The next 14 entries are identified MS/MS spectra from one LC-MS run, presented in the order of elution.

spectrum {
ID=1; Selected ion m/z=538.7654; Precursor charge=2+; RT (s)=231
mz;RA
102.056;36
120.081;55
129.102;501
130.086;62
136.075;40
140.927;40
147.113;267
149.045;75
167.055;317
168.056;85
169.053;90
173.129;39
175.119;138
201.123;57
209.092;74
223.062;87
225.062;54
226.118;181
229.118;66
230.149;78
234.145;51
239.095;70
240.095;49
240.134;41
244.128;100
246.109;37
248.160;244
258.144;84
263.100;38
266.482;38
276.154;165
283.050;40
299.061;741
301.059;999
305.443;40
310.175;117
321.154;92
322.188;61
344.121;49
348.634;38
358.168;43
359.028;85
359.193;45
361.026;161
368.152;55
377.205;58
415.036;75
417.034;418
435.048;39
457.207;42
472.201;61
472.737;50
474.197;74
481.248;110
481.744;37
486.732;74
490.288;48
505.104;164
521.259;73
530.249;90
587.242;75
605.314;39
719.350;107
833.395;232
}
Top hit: DKNNDLETK
Posterior probability: 0.99
Annotation: 129.102 -> y1-H2O; 147.113 -> y1; 248.160 -> y2; 833.395 -> y7; 226.118 -> b2-H2O; 481.248 -> y8 2+; 719.350 -> y6; 244.128 -> b2; 530.249 -> p-NH3 2+; 230.149 -> y2-H2O; 587.242 -> b5; 130.086 -> y1-NH3; 472.201 -> int. NDLE; 377.205 -> y3; 472.737 -> y8-NH3 2+; 344.121 -> int. NND; 490.288 -> y4; 359.193 -> y3-H2O; 358.168 -> b3; 457.207 -> b8-NH3 2+; 605.314 -> y5; 102.056 -> immonium E

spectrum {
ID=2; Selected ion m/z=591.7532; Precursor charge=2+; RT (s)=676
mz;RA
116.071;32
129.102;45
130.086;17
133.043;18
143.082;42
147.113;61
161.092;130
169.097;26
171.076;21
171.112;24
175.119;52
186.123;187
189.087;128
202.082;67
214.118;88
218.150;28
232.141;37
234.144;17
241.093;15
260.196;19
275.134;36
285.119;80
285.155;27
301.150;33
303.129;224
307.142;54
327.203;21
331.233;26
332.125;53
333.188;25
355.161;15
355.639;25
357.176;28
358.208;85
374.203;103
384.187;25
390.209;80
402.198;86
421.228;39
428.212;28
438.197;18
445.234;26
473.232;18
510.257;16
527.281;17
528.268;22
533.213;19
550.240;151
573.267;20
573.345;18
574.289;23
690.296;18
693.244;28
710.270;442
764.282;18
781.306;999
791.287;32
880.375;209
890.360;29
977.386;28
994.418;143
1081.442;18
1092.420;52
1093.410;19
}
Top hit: TSNVAC(+57.02)C(+57.02)GTGR
Posterior probability: 0.99
Annotation: 781.306 -> y7; 710.270 -> y6; 303.129 -> b3; 880.375 -> y8; 186.123 -> int. NV-CO; 550.240 -> y5; 994.418 -> y9; 161.092 -> a2; 189.087 -> b2; 374.203 -> a4; 214.118 -> int. NV; 402.198 -> b4; 285.119 -> b3-H2O; 390.209 -> y4; 202.082 -> int. SN; 175.119 -> y1; 232.141 -> y2; 275.134 -> a3; 301.150 -> int. SNV; 693.244 -> y6-NH3; 977.386 -> y9-NH3; 285.155 -> int. NVA; 355.639 -> y6 2+; 384.187 -> b4-H2O; 333.188 -> y3; 171.112 -> int. VA; 171.076 -> b2-H2O; 533.213 -> y5-NH3; 1081.442 -> y10; 473.232 -> b5; 764.282 -> y7-NH3; 133.043 -> immonium C(cam)

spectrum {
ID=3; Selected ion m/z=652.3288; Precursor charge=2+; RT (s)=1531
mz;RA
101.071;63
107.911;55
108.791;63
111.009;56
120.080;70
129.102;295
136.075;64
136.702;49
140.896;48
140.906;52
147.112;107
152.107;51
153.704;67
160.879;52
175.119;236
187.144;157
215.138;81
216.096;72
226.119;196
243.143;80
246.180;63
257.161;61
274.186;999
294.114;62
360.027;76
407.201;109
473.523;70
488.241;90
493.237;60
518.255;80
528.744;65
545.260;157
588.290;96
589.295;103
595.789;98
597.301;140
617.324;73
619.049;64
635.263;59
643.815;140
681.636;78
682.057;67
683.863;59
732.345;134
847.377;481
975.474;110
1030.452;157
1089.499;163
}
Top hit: LTNKDDVEDVR
Posterior probability: 0.99
Annotation: 274.186 -> y2; 847.377 -> y7; 175.119 -> y1; 1089.499 -> y9; 1030.452 -> b9; 187.144 -> a2; 545.260 -> y9 2+; 643.815 -> p-NH3 2+; 732.345 -> y6; 975.474 -> y8; 595.789 -> y10 2+; 488.241 -> y8 2+; 215.138 -> b2; 518.255 -> y4; 243.143 -> int. NK; 617.324 -> y5; 216.096 -> int. TN; 257.161 -> y2-NH3

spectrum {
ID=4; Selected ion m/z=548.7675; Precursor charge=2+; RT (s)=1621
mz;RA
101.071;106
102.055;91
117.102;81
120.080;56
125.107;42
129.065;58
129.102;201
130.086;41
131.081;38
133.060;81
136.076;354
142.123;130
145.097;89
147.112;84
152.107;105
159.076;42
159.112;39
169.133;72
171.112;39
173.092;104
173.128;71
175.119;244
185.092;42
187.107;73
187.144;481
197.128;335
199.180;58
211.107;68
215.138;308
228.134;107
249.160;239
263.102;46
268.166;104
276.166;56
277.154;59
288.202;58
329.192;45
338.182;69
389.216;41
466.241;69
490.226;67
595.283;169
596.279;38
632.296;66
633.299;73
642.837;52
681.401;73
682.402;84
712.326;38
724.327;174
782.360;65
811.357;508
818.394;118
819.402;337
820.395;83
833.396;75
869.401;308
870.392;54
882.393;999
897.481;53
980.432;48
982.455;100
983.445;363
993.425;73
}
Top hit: LTASEEQYR
Posterior probability: 0.99
Annotation: 882.393 -> y7; 811.357 -> y6; 187.144 -> a2; 983.445 -> y8; 136.076 -> immonium Y; 197.128 -> b2-H2O; 215.138 -> b2; 175.119 -> y1; 724.327 -> y5; 595.283 -> y4; 101.071 -> immonium Q; 268.166 -> b3-H2O; 173.092 -> int. TA; 102.055 -> immonium E; 145.097 -> int. TA-CO; 466.241 -> y3; 338.182 -> y2; 159.076 -> int. AS; 131.081 -> int. AS-CO

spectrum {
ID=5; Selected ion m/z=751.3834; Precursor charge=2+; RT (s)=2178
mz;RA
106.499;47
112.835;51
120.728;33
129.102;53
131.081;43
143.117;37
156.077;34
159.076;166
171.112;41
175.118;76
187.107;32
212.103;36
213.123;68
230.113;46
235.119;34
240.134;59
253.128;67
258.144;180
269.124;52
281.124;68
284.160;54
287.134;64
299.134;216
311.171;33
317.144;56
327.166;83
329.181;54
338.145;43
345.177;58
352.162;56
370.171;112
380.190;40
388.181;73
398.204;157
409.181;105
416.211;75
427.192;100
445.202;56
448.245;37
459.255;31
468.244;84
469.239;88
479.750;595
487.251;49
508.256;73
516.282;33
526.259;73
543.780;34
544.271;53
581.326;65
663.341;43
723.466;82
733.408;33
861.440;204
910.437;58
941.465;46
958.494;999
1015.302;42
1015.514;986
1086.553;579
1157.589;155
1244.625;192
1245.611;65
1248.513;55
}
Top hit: SAVSAAGPPTNTSSVR
Posterior probability: 0.99
Annotation: 958.494 -> y9; 1015.514 -> y10; 479.750 -> y9 2+; 1086.553 -> y11; 299.134 -> int. TNT-H2O; 861.440 -> y8; 1244.625 -> y13; 258.144 -> b3; 159.076 -> b2; 398.204 -> b5-H2O; 1157.589 -> y12; 469.239 -> b6-H2O; 327.166 -> b4-H2O; 175.118 -> y1; 416.211 -> b5; 508.256 -> y10 2+; 526.259 -> b7-H2O; 287.134 -> int. SAAG; 240.134 -> b3-H2O; 345.177 -> b4; 317.144 -> int. TNT; 329.181 -> int. AVSA; 544.271 -> b7; 487.251 -> b6; 230.113 -> int. SAA; 941.465 -> y9-NH3; 131.081 -> a2; 663.341 -> y6; 171.112 -> int. AV; 143.117 -> int. AV-CO; 212.103 -> int. SAA-H2O; 543.780 -> y11 2+; 187.107 -> int. VS; 459.255 -> a6

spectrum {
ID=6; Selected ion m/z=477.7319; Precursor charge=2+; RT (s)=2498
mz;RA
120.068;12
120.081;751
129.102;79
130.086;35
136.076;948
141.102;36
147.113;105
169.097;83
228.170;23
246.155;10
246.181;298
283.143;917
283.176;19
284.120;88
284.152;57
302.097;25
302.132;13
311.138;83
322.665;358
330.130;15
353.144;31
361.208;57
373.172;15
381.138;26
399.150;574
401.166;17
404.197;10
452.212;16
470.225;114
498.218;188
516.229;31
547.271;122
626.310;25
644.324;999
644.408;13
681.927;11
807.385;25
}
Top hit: FYPADDVK
Posterior probability: 0.99
Annotation: 644.324 -> y6; 136.076 -> immonium Y; 283.143 -> a2; 120.081 -> immonium F; 399.150 -> int. PADD; 322.665 -> y6 2+; 246.181 -> y2; 498.218 -> int. PADDV; 547.271 -> y5; 147.113 -> y1; 169.097 -> int. PA; 311.138 -> b2; 129.102 -> y1-H2O; 361.208 -> y3; 141.102 -> int. PA-CO; 130.086 -> y1-NH3; 807.385 -> y7; 626.310 -> y6-H2O; 302.097 -> int. ADD; 228.170 -> y2-H2O; 401.166 -> int. ADDV; 330.130 -> int. DDV; 404.197 -> y7 2+

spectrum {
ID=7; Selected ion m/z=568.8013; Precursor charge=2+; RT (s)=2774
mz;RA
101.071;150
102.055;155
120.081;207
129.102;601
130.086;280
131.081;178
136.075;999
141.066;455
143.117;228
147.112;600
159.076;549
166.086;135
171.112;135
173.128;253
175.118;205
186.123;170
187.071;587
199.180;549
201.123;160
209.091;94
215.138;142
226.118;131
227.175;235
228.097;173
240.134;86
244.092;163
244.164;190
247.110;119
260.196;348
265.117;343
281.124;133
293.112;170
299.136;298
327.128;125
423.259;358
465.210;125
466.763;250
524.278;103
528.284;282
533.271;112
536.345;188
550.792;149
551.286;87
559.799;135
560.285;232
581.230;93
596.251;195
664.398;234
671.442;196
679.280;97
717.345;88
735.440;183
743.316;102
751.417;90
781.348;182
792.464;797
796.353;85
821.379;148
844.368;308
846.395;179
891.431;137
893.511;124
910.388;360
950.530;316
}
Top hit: ADGTGAQIYLK
Posterior probability: 0.99
Annotation: 136.075 -> immonium Y; 792.464 -> y7; 129.102 -> y1-H2O; 147.112 -> y1; 187.071 -> b2; 159.076 -> a2; 423.259 -> y3; 260.196 -> y2; 950.530 -> y9; 130.086 -> y1-NH3; 466.763 -> y9-H2O 2+; 664.398 -> y5; 560.285 -> p-NH3 2+; 536.345 -> y4; 735.440 -> y6; 244.092 -> b3; 101.071 -> immonium Q; 559.799 -> p-H2O 2+; 327.128 -> b4-H2O; 893.511 -> y8; 524.278 -> y10-H2O 2+

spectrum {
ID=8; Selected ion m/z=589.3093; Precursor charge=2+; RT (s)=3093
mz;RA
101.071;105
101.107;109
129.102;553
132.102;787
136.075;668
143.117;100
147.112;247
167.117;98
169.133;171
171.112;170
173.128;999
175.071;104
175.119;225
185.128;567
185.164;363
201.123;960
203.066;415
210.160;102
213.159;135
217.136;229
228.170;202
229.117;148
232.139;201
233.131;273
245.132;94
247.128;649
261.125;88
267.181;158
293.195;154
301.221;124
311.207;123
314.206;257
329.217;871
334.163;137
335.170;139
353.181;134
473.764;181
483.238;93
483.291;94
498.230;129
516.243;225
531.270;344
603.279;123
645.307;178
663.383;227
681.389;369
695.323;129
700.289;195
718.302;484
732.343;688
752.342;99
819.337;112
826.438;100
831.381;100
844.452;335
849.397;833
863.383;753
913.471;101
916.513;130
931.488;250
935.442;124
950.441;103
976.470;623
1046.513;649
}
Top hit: KVTPGPTYSDL
Posterior probability: 0.99
Annotation: 329.217 -> b3; 849.397 -> y8; 132.102 -> y1; 136.075 -> immonium Y; 247.128 -> y2; 1046.513 -> b10; 681.389 -> b7; 844.452 -> b8; 931.488 -> b9; 663.383 -> b7-H2O; 516.243 -> int. PGPTY; 228.170 -> b2; 229.117 -> y2-H2O; 334.163 -> y3; 353.181 -> int. TPGP; 695.323 -> y6; 301.221 -> a3; 603.279 -> int. PGPTYS; 311.207 -> b3-H2O; 101.107 -> a1; 950.441 -> y9; 210.160 -> b2-H2O; 913.471 -> b9-H2O; 826.438 -> b8-H2O; 831.381 -> y8-H2O; 752.342 -> y7; 483.291 -> b5

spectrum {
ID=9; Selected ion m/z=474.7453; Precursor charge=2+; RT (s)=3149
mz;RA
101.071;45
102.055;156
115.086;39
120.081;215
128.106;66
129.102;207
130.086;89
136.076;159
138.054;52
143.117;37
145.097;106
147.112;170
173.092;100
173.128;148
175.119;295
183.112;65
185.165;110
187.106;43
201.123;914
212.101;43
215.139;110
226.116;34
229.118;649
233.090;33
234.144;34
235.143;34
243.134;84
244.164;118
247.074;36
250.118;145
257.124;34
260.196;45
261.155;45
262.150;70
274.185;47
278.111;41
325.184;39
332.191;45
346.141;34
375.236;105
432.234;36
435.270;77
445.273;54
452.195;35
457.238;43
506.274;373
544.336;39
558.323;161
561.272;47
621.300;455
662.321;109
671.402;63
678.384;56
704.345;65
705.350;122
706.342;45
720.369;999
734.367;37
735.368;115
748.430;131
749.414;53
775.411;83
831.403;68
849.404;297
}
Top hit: VEVDMLSR
Posterior probability: 0.99
Annotation: 720.369 -> y6; 201.123 -> a2; 229.118 -> b2; 621.300 -> y5; 506.274 -> y4; 849.404 -> y7; 175.119 -> y1; 102.055 -> immonium E; 375.236 -> y3; 262.150 -> y2; 831.403 -> y7-H2O; 247.074 -> int. DM; 346.141 -> int. VDM

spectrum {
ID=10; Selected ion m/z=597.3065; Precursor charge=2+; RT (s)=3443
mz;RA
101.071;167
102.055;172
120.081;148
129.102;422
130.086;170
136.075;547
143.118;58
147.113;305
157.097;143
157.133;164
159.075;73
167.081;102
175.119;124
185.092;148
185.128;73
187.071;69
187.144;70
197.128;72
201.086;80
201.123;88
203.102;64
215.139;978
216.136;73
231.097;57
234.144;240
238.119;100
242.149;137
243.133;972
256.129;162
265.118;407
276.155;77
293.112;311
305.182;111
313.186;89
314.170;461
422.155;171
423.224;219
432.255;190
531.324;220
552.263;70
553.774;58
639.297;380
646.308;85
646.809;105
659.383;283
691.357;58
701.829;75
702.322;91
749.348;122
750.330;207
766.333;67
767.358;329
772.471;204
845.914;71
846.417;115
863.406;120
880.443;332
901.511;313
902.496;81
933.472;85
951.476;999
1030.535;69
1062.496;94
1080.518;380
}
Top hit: IEALQSEFEK
Posterior probability: 0.99
Annotation: 951.476 -> y8; 215.139 -> a2; 243.133 -> b2; 314.170 -> b3; 129.102 -> y1-H2O; 639.297 -> y5; 1080.518 -> y9; 880.443 -> y7; 767.358 -> y6; 147.113 -> y1; 423.224 -> y3; 750.330 -> y6-NH3; 102.055 -> immonium E; 130.086 -> y1-NH3; 101.071 -> immonium Q; 157.133 -> int. AL-CO; 120.081 -> immonium F; 242.149 -> int. LQ; 749.348 -> y6-H2O; 863.406 -> y7-NH3; 313.186 -> int. ALQ; 933.472 -> y8-H2O; 201.086 -> int. EA; 276.155 -> y2; 185.128 -> int. AL; 552.263 -> y4

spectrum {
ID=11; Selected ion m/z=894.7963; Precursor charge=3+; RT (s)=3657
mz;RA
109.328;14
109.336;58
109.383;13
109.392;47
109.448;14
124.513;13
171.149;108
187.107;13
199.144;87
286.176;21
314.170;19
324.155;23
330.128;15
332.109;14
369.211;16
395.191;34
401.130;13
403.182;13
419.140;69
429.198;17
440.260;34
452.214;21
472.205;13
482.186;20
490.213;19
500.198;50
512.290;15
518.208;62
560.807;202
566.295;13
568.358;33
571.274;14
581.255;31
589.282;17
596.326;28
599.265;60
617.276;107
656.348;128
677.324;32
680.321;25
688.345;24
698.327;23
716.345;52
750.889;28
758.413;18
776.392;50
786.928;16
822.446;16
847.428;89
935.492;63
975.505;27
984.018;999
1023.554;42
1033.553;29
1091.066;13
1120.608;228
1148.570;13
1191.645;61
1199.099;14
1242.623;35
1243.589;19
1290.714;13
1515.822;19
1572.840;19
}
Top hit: VVSTDDVPPEAGPQVAPPAASEKPAPR
Posterior probability: 0.99
Annotation: 984.018 -> y20 2+; 1120.608 -> y11; 560.807 -> y11 2+; 171.149 -> a2; 617.276 -> b6; 199.144 -> b2; 419.140 -> int. STDD; 935.492 -> y19 2+; 1191.645 -> y12; 599.265 -> b6-H2O; 716.345 -> b7; 1023.554 -> y10; 1242.623 -> y25 2+; 440.260 -> y4; 395.191 -> int. PPEA; 568.358 -> y5; 1033.553 -> y21 2+; 596.326 -> y12 2+; 975.505 -> y20-NH3 2+; 688.345 -> a7; 698.327 -> b7-H2O; 324.155 -> int. PPE; 452.214 -> int. PPEAG; 286.176 -> b3; 1572.840 -> y16; 1515.822 -> y15; 758.413 -> y15 2+; 589.282 -> a6; 369.211 -> b4-H2O; 786.928 -> y16 2+; 822.446 -> y17 2+; 330.128 -> int. DDV; 332.109 -> int. TDD; 1199.099 -> y24 2+; 1148.570 -> y23 2+; 1091.066 -> y22 2+; 403.182 -> int. VSTD; 187.107 -> int. VS; 1290.714 -> y13

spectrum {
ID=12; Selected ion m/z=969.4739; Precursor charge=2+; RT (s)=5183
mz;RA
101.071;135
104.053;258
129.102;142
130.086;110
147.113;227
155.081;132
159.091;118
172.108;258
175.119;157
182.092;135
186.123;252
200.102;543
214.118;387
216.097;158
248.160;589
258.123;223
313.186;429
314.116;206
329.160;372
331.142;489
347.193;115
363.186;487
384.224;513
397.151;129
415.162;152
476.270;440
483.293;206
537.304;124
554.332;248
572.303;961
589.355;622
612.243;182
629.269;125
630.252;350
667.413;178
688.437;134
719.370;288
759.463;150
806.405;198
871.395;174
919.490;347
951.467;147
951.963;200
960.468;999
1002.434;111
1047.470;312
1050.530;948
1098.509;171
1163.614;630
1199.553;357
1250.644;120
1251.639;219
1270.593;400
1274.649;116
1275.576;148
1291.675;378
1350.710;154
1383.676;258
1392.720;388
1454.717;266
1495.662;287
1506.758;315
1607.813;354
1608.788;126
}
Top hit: QAMTNTQIMC(+57.02)AVLLDTK
Posterior probability: 0.99
Annotation: 960.468 -> p-H2O 2+; 1050.530 -> y9; 1163.614 -> y10; 589.355 -> y5; 248.160 -> y2; 200.102 -> b2; 331.142 -> b3; 363.186 -> y3; 476.270 -> y4; 1392.720 -> y12; 1291.675 -> y11; 1607.813 -> y14; 630.252 -> b6-NH3; 919.490 -> y8; 1506.758 -> y13; 104.053 -> immonium M; 172.108 -> a2; 147.113 -> y1; 314.116 -> b3-NH3; 871.395 -> b8-NH3; 216.097 -> int. TN; 415.162 -> b4-NH3; 759.463 -> y7; 129.102 -> y1-H2O; 101.071 -> a1; 182.092 -> b2-H2O; 629.269 -> b6-H2O; 1274.649 -> y11-NH3; 1002.434 -> b9-NH3; 130.086 -> y1-NH3
Further peaks fit a co-eluting peptide: NVVAVALATEYSFPQAEK, 2+, precursor 969.01. Ions: 214.118 -> b2; 313.186 -> b3; 347.193 -> y3; 384.224 -> b4; 483.293 -> b5; 554.332 -> b6; 572.303 -> y5; 667.413 -> b7; 719.370 -> y6; 806.405 -> y7; 1098.509 -> y9; 1199.553 -> y10; 1270.593 -> y11; 1383.676 -> y12; 1454.717 -> y13

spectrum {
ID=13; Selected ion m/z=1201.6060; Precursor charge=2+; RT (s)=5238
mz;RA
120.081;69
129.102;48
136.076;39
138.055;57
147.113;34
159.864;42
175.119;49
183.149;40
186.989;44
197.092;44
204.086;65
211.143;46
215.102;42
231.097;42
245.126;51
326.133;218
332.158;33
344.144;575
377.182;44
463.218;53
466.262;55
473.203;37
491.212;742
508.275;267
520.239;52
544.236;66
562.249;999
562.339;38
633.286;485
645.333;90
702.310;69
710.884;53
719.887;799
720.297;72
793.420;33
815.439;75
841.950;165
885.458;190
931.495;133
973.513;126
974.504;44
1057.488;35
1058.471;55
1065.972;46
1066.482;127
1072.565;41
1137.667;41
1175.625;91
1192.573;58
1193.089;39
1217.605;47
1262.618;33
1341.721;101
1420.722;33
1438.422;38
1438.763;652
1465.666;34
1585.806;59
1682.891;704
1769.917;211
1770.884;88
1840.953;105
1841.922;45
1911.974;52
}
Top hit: (+42.01)-ATEFAASPFPPTAVSAGLHPTYK
Posterior probability: 0.99
Annotation: 562.249 -> b5; 719.887 -> y14 2+; 491.212 -> b4; 1682.891 -> y16; 1438.763 -> y14; 344.144 -> b3; 633.286 -> b6; 508.275 -> y4; 326.133 -> b3-H2O; 1769.917 -> y17; 885.458 -> y17 2+; 841.950 -> y16 2+; 973.513 -> y9; 1840.953 -> y18; 1341.721 -> y13; 645.333 -> y5; 815.439 -> y7; 702.310 -> b7-H2O; 120.081 -> immonium F; 544.236 -> b5-H2O; 466.262 -> int. PPTAV; 710.884 -> y14-H2O 2+; 463.218 -> a4; 245.126 -> int. PF; 129.102 -> y1-H2O; 197.092 -> b2-H2O; 377.182 -> int. FAAS; 231.097 -> int. TE; 215.102 -> b2; 1193.089 -> p-NH3 2+; 136.076 -> immonium Y; 473.203 -> b4-H2O; 147.113 -> y1; 332.158 -> int. SPF; 793.420 -> y15 2+

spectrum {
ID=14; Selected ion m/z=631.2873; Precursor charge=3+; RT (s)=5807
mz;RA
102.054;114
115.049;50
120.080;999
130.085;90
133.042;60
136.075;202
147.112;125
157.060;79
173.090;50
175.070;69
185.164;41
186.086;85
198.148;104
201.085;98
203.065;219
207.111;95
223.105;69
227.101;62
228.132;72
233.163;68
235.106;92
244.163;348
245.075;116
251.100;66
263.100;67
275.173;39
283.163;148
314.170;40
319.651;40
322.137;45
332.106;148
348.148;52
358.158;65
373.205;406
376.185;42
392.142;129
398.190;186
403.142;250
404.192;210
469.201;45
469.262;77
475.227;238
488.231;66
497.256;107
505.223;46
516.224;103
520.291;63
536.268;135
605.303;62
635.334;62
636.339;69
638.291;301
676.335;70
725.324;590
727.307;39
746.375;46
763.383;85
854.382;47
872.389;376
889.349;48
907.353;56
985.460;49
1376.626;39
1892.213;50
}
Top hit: SDEAIFDELFSYAC(+57.02)PK
Posterior probability: 0.99
Annotation: 120.080 -> immonium F; 725.324 -> y6; 872.389 -> y7; 244.163 -> y2; 638.291 -> y5; 403.142 -> b4; 475.227 -> y4; 203.065 -> b2; 404.192 -> y3; 136.075 -> immonium Y; 332.106 -> b3; 392.142 -> int. FDE; 147.112 -> y1; 245.075 -> int. DE; 102.054 -> immonium E; 516.224 -> b5; 201.085 -> int. EA; 207.111 -> int. FS-CO; 235.106 -> int. FS; 130.085 -> y1-NH3; 223.105 -> int. SY-CO; 175.070 -> a2; 263.100 -> int. FD; 251.100 -> int. SY; 488.231 -> a5; 358.158 -> int. DEL; 133.042 -> immonium C(cam); 907.353 -> b8; 173.090 -> int. EA-CO; 889.349 -> b8-H2O; 854.382 -> y7-H2O; 505.223 -> int. IFDE; 469.201 -> int. FSYA; 322.137 -> int. SYA; 376.185 -> int. IFD; 314.170 -> int. EAI; 319.651 -> y5 2+

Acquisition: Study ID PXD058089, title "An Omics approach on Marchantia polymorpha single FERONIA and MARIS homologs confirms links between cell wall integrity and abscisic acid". The origin of the sample is Marchantia polymorpha. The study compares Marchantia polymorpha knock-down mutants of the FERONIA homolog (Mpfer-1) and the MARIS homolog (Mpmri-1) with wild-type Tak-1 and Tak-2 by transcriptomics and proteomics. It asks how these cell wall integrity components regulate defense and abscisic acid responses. Sample conditions: run type: fraction series; material: thallus with rhizoids; pooled conditions: Tak-1, Tak-2, Mpfer-1, Mpmri-1; extract: strong cation exchange fractionation; fraction: SCX fraction 5. The protease used was trypsin. How were the spectra acquired? On Q Exactive Plus, using HCD.